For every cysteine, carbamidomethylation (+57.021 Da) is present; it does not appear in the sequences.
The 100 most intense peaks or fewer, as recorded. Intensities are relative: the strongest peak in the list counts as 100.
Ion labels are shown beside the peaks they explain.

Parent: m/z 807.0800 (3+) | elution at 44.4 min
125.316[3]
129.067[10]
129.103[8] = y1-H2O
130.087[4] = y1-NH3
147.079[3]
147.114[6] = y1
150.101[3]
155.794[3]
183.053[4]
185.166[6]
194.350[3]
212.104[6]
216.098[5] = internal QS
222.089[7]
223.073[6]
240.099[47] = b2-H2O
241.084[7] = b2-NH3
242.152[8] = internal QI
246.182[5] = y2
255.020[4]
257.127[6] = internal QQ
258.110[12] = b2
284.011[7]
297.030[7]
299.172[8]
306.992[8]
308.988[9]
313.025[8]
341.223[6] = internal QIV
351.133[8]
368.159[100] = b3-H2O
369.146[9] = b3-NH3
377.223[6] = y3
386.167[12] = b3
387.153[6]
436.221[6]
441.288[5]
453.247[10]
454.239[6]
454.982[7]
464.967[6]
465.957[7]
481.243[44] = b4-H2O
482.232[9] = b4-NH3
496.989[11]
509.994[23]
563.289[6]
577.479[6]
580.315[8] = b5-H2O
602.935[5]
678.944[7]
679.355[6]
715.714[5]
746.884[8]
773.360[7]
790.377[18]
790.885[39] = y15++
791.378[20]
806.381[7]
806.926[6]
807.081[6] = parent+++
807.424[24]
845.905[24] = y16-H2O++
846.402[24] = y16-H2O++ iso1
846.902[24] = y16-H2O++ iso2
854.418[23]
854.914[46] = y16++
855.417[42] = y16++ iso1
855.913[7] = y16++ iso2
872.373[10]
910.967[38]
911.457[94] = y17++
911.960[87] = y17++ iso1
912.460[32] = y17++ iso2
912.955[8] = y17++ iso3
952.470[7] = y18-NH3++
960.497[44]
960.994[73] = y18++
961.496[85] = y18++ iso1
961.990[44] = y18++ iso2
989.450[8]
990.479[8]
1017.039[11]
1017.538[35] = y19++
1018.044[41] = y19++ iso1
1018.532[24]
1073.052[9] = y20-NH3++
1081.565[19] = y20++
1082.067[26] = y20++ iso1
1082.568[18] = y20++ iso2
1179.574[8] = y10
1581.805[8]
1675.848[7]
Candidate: EQQIVIQSSGGLSKDDIEN[Deamidated]MVK
ID confidence: 90%
Molecular formula: C101H171N27O39S
Precursor error: +9.6 ppm
Bond coverage: 10 of 21
Species: Homo sapiens
Precursor neutral mass: 2418.218 Da
Order not shown by the fragments: E1-Q2, S8-L12, S13-N19

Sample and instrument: Species sampled: Homo sapiens. The digest was prepared with trypsin. For these spectra the fragmentation method was HCD.